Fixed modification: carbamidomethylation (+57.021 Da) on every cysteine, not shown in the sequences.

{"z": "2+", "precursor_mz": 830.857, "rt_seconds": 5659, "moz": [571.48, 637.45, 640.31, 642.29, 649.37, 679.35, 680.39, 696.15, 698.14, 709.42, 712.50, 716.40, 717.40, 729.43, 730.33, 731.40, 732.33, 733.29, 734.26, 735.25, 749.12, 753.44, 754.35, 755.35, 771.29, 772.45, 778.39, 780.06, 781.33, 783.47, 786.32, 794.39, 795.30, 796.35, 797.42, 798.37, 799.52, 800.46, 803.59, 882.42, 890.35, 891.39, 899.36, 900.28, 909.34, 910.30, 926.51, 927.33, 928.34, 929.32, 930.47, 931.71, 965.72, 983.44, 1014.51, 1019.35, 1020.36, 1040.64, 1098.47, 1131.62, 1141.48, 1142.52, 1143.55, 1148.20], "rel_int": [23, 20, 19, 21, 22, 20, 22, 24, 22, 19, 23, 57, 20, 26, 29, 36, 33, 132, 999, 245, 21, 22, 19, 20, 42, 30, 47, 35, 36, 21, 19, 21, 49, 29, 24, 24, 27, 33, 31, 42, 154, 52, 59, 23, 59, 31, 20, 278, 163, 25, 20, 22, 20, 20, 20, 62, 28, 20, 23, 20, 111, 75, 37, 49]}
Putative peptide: AFYMEEGVPYCER(+10) (confident)
Modifications: a heavy SILAC label on R13; Calculated monoisotopic mass: 1659.6937 Da; Backbone bonds with an ion: 3 of 12; Observed mass: 1659.699 Da; Residues the ladder does not order: A1-E5, G7-V8, P9-R13
Fragment matches: b5 = 642.29 | y5 = 734.26 | y5 isotope = 735.25 | b6 = 771.29 | y7 = 890.35 | y7 isotope = 891.39 | b8-H2O = 909.34 | b8-H2O isotope = 910.30 | b8 = 927.33 | b8 isotope = 928.34 | y8 = 1019.35 | y8 isotope = 1020.36

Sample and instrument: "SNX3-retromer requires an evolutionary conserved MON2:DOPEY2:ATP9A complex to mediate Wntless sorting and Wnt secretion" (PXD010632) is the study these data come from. Organism(s): Homo sapiens. The sample: strain: RPE-1; material: cell lysate; extract: GFP nanotrap immunoprecipitation; silac channels: GFP (light), GFP-SNX3 (medium), GFP-SNX12 (heavy). The protein sample was treated with trypsin for digestion. Instrument used: LTQ Orbitrap Velos. Fragmentation used: CID. The fragment scans are low resolution (about ±0.5 m/z).